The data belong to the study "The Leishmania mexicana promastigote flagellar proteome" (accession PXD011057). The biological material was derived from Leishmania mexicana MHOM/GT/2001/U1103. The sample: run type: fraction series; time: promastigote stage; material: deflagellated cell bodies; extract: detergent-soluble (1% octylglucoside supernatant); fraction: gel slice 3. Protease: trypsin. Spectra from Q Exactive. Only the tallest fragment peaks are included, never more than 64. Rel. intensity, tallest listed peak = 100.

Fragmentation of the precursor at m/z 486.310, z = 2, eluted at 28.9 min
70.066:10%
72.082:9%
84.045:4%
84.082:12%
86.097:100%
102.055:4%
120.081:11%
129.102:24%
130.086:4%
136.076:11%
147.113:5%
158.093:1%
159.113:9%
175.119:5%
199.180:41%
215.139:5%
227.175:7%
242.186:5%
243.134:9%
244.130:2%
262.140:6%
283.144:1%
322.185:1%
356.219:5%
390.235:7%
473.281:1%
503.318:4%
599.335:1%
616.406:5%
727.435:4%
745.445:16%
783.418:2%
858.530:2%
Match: LIELLKDK (confidence 0.99)
PTMs: none | Matched intensity: 81% | Bonds covered: 7 of 7 | Measured neutral mass: 970.605 Da | Order not shown by the fragments: none
Annotated peaks: imm E-H2O 84.045, imm K-NH3 84.082, imm L/I 86.097, imm E 102.055, y1-H2O 129.102, y1-NH3 130.086, y1 147.113, a2 199.180, IE-CO internal 215.139, b2 227.175, LK internal 242.186, IE internal 243.134, y2-H2O 244.130, y2 262.140, b3 356.219, y3 390.235, y4 503.318, y5 616.406, y6-H2O 727.435, y6 745.445, y7 858.530